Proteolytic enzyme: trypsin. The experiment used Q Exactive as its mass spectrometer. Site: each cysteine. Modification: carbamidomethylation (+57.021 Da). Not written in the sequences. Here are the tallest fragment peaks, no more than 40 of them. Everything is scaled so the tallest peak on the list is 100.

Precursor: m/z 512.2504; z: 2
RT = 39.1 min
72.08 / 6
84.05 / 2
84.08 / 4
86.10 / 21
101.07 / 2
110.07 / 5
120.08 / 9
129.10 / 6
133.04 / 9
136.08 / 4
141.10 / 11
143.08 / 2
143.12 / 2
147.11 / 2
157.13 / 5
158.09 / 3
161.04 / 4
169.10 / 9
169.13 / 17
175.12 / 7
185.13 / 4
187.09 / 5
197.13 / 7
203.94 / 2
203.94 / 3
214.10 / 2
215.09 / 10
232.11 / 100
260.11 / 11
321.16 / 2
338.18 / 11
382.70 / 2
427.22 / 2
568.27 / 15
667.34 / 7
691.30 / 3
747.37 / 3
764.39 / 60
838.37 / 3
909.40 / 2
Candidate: CVPVTEYR - confident, 99%
Molecular formula: C44H70N12O14S
Mass error: +0.7 ppm
Matched intensity: 69%
Bond coverage: 5 of 7
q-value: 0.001
Peak annotations: imm(V) at 72.08, imm(E-H2O) at 84.05, a1 at 133.04, imm(Y) at 136.08, y1-NH3 at 158.09, int(VP-CO) at 169.13, y1 at 175.12, int(VP) at 197.13, a2 at 232.11, b2 at 260.11, y2-NH3 at 321.16, y2 at 338.18, y6++ at 382.70, int(PVTE) at 427.22, y4 at 568.27, y5 at 667.34, y6-NH3 at 747.37, y6 at 764.39